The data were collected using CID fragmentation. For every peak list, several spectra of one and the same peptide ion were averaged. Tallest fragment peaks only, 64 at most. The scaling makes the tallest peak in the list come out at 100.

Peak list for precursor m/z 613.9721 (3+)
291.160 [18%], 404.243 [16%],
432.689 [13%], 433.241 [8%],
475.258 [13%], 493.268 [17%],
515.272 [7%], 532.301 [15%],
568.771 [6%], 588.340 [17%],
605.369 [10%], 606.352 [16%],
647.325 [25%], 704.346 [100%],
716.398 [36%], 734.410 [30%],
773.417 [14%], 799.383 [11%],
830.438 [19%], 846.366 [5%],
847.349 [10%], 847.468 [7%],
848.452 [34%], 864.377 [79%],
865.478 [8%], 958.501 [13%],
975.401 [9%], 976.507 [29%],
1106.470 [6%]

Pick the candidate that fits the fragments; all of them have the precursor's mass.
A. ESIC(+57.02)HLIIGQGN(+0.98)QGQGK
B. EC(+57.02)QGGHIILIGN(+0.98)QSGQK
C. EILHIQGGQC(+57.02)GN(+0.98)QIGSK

EILHIQGGQC(+57.02)GN(+0.98)QIGSK, choice C.

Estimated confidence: 0.95
Fragment matches:
mz,ion
291.160,y3
404.243,y4
432.689,y8^2
475.258,b4-H2O
493.268,b4
515.272,y5-NH3
532.301,y5
568.771,b10^2
588.340,b5-H2O
606.352,b5
647.325,y6
704.346,y7
716.398,b6-H2O
734.410,b6
773.417,b7-H2O
799.383,y15^2
830.438,b8-H2O
846.366,y8-H2O
847.349,y8-NH3
848.452,b8
864.377,y8
958.501,b9-H2O
975.401,y9-NH3
976.507,b9
1106.470,y11